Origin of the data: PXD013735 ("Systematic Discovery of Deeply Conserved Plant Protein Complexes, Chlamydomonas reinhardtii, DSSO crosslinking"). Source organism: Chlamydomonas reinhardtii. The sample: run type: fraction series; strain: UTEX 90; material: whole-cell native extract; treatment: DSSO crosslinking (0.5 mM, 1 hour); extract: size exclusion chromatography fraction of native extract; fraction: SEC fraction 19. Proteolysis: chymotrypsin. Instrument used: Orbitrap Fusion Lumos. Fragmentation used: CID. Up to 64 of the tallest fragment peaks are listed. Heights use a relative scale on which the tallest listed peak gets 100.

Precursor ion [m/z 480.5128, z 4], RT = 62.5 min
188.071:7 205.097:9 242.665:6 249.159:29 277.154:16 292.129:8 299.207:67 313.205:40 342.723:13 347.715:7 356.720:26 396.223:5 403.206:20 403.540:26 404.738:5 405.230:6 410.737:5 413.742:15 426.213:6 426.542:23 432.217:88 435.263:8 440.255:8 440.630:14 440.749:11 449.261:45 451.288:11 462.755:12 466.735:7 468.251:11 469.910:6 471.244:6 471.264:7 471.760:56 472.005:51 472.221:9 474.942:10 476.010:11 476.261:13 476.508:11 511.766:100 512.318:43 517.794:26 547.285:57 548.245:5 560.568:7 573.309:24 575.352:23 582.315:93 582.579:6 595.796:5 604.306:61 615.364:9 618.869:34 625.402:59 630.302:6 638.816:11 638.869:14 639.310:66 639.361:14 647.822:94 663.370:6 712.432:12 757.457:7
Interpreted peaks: 410.737 (y7++), 468.251 (y8++), 511.766 (y9++), 547.285 (y10++), 604.306 (y11++), 403.206 (y11+++), 647.822 (y12++), 432.217 (y12+++), 469.910 (y13+++), 512.318 (b4), 625.402 (b5), 313.205 (b5++), 712.432 (b6), 356.720 (b6++), 413.742 (b7++), 449.261 (b8++), 595.796 (y11-NH3++), 638.816 (y12-H2O++), 639.310 (y12-NH3++), 347.715 (b6-H2O++), 404.738 (b7-H2O++), 405.230 (b7-NH3++), 440.255 (b8-H2O++), 440.749 (b8-NH3++), 476.010 (p-H2O++++), 476.261 (p-NH3++++), 471.264 (int DKAR), 403.540 (y11+++ M+1), 476.508 (p-NH3++++ M+1)
Putative peptide: LRELISNASDALDKARF
Probability: 0.90
PTMs: none; Theoretical neutral mass: 1918.0272 Da; Error: -2.7 ppm; Intensity explained: 57%; Backbone bonds with an ion: 7 of 16; Organism: Chlamydomonas reinhardtii; Measured neutral mass: 1918.022 Da